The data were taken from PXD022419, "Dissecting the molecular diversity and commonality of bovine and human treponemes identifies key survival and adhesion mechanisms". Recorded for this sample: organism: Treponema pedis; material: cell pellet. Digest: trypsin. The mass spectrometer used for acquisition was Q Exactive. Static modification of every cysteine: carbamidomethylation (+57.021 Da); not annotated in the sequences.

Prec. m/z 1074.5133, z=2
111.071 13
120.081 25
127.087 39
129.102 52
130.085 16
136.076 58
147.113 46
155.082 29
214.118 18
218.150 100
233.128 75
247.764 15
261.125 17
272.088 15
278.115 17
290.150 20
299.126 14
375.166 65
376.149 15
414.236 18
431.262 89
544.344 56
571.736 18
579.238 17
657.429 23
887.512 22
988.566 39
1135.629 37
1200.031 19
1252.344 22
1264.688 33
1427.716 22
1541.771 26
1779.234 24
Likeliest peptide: DSSGPYNYEFTTELINVAK
Estimated confidence: secure, 99%
Modified residues: none; Elemental formula: C96H142N22O34; Matched intensity: 84%; Bonds covered: 11 of 18; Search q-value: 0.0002; From protein: Peptidase M42 family protein (TPE_1889, S6A0T8); Order not fixed by the main ion series: D1-Y6, T12-E13, N16-V17
Fragment annotation: 120.081 = F immonium | 127.087 = int GP-CO | 129.102 = y1-H2O | 130.085 = y1-NH3 | 136.076 = Y immonium | 147.113 = y1 | 155.082 = int GP | 214.118 = int NV | 218.150 = y2 | 233.128 = int PY-CO | 261.125 = int PY | 272.088 = b3-H2O | 278.115 = int YN | 375.166 = int PYN | 414.236 = y4-NH3 | 431.262 = y4 | 544.344 = y5 | 657.429 = y6 | 887.512 = y8 | 988.566 = y9 | 1135.629 = y10 | 1264.688 = y11 | 1427.716 = y12 | 1541.771 = y13